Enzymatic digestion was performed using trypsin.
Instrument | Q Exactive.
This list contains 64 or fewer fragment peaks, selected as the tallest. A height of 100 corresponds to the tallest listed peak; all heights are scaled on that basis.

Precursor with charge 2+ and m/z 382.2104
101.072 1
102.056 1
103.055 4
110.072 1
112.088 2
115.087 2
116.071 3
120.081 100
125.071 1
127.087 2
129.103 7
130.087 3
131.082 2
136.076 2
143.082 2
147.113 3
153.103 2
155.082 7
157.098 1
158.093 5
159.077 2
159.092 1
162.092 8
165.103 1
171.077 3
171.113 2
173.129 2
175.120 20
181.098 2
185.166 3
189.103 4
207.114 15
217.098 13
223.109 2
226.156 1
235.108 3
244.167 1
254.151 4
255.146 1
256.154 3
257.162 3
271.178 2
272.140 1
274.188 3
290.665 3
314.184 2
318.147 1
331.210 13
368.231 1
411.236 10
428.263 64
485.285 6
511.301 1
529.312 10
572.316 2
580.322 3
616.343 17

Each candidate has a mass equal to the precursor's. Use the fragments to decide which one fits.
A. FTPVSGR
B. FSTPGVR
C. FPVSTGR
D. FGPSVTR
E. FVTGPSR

B, that is, FSTPGVR. In terms of matched b and y ions, the counts are 2 for A, 7 for B, 2 for C, 2 for D and 2 for E.

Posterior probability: 99%
Identified fragments: 112.088: imm. R-NH3, 120.081: imm. F, 127.087: internal PG-CO, 129.103: internal GV-CO, 155.082: internal PG, 157.098: internal GV, 158.093: y_1-NH3, 175.120: y_1, 207.114: a_2, 217.098: b_2-H2O, 235.108: b_2, 254.151: internal PGV, 256.154: y_5-H2O^2, 257.162: y_2-NH3, 274.188: y_2, 314.184: y_3-NH3, 318.147: b_3-H2O, 331.210: y_3, 411.236: y_4-NH3, 428.263: y_4, 511.301: y_5-H2O, 529.312: y_5, 616.343: y_6